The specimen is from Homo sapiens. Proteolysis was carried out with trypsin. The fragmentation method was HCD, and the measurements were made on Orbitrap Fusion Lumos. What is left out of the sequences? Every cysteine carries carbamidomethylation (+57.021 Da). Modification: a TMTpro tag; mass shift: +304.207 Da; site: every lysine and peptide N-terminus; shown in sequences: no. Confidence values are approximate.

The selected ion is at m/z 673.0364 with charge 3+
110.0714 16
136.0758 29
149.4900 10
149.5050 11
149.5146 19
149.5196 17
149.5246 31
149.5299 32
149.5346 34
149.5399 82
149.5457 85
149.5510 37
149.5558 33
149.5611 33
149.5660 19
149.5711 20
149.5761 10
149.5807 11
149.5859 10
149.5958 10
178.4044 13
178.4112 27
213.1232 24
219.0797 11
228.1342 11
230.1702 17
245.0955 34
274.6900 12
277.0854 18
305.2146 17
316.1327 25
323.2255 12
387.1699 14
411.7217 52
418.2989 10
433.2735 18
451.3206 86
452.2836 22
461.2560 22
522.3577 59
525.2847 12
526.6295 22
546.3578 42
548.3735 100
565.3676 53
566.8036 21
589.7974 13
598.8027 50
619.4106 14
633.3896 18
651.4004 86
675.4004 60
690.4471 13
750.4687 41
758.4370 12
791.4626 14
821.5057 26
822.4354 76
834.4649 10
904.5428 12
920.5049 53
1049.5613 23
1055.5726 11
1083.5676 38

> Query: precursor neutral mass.
2016.087 Da, i.e. (m/z − 1.00728) × 3.

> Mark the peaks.
y1 +K	451.3206
y2 +A	522.3577
y3 +E	651.4004
y4 +V	750.4687
y5 +A	821.5057
b2 +GA	433.2735
b3 +L	546.3578
b4 +E	675.4004
b5 +M(ox)	822.4354
b7 +VQ	1049.5613
y3-18	633.3896
y6-64	904.5428
b5-64	758.4370
cleaved tag	305.2146

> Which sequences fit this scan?
GALEM(ox)VQM(ox)AVEAK
How sure: 99%